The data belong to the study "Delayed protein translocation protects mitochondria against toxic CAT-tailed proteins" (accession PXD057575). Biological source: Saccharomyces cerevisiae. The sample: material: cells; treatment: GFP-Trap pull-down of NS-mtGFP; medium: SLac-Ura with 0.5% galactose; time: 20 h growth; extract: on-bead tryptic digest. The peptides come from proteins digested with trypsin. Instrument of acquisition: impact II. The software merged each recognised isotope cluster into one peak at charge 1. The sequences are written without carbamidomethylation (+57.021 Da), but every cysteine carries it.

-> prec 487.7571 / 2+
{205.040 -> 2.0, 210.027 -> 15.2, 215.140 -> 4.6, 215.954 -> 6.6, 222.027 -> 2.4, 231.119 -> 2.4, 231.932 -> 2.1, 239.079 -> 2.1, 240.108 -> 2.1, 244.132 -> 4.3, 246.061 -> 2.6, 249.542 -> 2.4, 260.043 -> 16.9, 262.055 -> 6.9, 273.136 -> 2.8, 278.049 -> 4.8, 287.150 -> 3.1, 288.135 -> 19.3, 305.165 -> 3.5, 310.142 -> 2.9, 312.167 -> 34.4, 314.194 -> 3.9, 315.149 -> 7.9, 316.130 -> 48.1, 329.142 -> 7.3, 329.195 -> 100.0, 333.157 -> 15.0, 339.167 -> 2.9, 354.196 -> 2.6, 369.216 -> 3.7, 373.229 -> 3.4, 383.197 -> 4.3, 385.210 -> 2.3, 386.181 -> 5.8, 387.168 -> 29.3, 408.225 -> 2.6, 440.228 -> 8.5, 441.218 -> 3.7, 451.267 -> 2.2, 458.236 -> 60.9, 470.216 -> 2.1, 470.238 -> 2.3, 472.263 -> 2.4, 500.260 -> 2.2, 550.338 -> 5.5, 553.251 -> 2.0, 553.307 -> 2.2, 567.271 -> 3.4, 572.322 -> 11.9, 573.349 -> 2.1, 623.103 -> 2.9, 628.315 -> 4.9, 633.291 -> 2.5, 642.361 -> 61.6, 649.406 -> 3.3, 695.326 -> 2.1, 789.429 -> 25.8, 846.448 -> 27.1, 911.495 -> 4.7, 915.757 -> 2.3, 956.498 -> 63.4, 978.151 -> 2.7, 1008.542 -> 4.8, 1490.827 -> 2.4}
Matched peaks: 329.195: y3 +PGR; 458.236: y4 +E; 642.361: y6 +AI; 789.429: y7 +F; 846.448: y8 +G; 333.157: b3 +QGF; 312.167: y3-NH3; 440.228: y4-H2O; 553.307: y5-H2O; 315.149: b3-H2O; 316.130: b3-NH3; 386.181: b4-H2O; 387.168: b4-NH3; 628.315: b6-H2O; 305.165: a3
Assignment: QGFAIEPGR (0.99)
Modified residues: none | Molecular formula: C43H67N13O13 | Precursor mass error: +1.6 ppm | Explained intensity: 62% | Backbone bonds with an ion: 5 of 8 | Source protein: Bifunctional protein GAL10 (GAL10, P04397) | Location: 660-668 | Species: Saccharomyces cerevisiae | Residues the ladder does not order: A4-I5, P7-R9